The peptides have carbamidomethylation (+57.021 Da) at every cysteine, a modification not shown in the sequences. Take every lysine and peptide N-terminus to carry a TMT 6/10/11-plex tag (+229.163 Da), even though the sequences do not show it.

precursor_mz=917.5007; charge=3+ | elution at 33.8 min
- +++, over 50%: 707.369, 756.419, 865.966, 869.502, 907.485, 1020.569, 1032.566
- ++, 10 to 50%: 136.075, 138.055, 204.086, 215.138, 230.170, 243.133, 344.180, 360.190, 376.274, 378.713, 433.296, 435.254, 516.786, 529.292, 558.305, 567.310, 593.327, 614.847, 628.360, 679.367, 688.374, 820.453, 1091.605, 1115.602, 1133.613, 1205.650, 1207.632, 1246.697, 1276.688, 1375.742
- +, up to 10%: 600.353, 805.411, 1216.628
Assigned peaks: Imm-Y = 136.075 | int(TL) = 215.138 | whole tag = 230.170 | int(LE) = 243.133 | int(TLE) = 344.180 | y1 = 376.274 | y2 = 433.296 | b3 = 529.292 | y3 = 593.327 | b4 = 628.360 | y11++ = 688.374 | y4 = 707.369 | b5 = 756.419 | y5 = 820.453 | b6 = 869.502 | y6 = 907.485 | y7 = 1020.569 | b7 = 1032.566 | y8 = 1091.605 | b8-H2O = 1115.602 | b8 = 1133.613 | y9 = 1205.650 | b9 = 1246.697 | y10 = 1276.688 | b10 = 1375.742
Best candidate: NANVQLYTLEVANALSLNCGK
Assignment confidence: very high
Modified residues: only the fixed ones
Chemical formula: C114[13C]8H202N30[15N]2O37S
Error: -1.3 ppm
Intensity explained: 71%
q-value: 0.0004
Protein match: Class E vacuolar protein-sorting machinery protein HSE1 (CTHT_0042300, G0SAH4)
Position in protein: 59-79
Measured neutral mass: 2749.480 Da
Residues the ladder does not order: N1-N3

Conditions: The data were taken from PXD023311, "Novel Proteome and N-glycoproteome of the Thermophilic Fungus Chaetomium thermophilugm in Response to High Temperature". The sample analysed here came from Thermochaetoides thermophila. Experimental condition: strain: CGMCC 3.17990; material: mycelium; medium: CCM medium; time: 3 days growth; temperature: 30, 50 and 55 °C mixed in one TMT set; fraction: 2. Proteolysis: trypsin. How were the spectra acquired? On Q Exactive Plus, using HCD.